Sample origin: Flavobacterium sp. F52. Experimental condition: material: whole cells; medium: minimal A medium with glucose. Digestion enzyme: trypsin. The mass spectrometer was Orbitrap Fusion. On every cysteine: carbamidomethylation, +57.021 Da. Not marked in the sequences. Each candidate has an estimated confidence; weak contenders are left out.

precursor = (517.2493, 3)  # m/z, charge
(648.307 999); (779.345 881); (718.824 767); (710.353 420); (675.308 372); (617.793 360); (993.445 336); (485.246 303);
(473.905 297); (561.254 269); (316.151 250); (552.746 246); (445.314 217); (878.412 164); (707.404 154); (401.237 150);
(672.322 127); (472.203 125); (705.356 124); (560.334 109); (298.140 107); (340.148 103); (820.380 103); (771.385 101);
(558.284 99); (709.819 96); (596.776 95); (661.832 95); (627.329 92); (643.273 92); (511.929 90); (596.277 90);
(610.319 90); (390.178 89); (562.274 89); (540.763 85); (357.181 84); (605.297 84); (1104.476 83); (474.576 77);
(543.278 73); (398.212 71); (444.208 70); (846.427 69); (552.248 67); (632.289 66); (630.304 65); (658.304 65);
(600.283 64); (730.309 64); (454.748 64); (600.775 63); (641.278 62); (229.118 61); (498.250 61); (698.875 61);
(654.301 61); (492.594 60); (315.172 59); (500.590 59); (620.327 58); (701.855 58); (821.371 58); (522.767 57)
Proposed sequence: LSDLQDVM(+15.99)YAHNK, probability 60%; alternatively LSDLQDVMYAH(+15.99)NK, probability 40%
The peaks do not settle the modification site.
Observed mass: 1548.726 Da
Peak assignments for the first candidate: 398.212 (y3 +HNK), 779.345 (y6 +M(+15.99)YA), 390.178 (y6²⁺), 878.412 (y7 +V), 993.445 (y8 +D), 561.254 (y9²⁺ +Q), 617.793 (y10²⁺ +L), 675.308 (y11²⁺ +D), 718.824 (y12²⁺ +S), 316.151 (b3 +LSD), 672.322 (b6 +LQD), 771.385 (b7 +V), 1104.476 (y9-NH3), 552.248 (y9-H2O²⁺), 552.746 (y9-NH3²⁺), 709.819 (y12-H2O²⁺), 298.140 (b3-H2O), 654.301 (b6-H2O), 229.118 (int DL), 444.208 (int SDLQ), 472.203 (int DLQD)